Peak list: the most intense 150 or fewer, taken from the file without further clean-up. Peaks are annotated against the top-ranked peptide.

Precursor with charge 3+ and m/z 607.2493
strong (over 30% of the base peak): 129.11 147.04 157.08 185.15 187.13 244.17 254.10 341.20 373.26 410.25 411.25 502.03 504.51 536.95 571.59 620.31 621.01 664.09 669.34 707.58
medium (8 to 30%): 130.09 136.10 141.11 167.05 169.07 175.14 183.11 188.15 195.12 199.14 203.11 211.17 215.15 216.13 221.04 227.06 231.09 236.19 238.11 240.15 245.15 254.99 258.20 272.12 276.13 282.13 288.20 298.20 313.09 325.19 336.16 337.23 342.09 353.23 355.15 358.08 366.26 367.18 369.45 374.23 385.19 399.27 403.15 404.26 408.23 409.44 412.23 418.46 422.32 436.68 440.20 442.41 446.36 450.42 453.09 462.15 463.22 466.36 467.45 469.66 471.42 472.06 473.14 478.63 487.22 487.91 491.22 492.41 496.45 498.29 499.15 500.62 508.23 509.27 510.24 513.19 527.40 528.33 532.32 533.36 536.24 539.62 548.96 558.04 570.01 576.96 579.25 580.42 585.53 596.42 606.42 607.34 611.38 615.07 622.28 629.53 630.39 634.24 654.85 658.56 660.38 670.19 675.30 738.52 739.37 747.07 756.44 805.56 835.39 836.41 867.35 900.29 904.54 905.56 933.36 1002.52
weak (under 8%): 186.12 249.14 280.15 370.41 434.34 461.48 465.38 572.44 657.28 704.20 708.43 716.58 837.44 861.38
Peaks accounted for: 147.04 (y1 +K); 276.13 (y2 +E); 373.26 (y3 +P); 187.13 (y3++); 611.38 (y5 +GT[Phospho]); 836.41 (y7 +PK); 211.17 (b2 +LP); 298.20 (b3 +S); 385.19 (b4 +S); 129.11 (y1-H2O); 621.01 (y11-H3PO4++); 280.15 (b3-H2O); 622.28 (b7-H3PO4); 183.11 (a2); 502.03 (y8++ or y9-H3PO4++); 634.24 (y10++ or b12++); 669.34 (y12-H3PO4++ or y11++); 374.23 (y3 isotope)
Putative peptide: LPSSPAS[Phospho]PS[Phospho]PKGT[Phospho]PEK (0.80); or LPSS[Phospho]PASPS[Phospho]PKGT[Phospho]PEK (0.15)
These differ only in where the modification sits.

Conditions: In terms of species, the sample is from Mus musculus. Tandem mass spectra were obtained on Orbitrap Fusion Lumos. Low-resolution MS/MS; allow 0.5 m/z on fragment masses.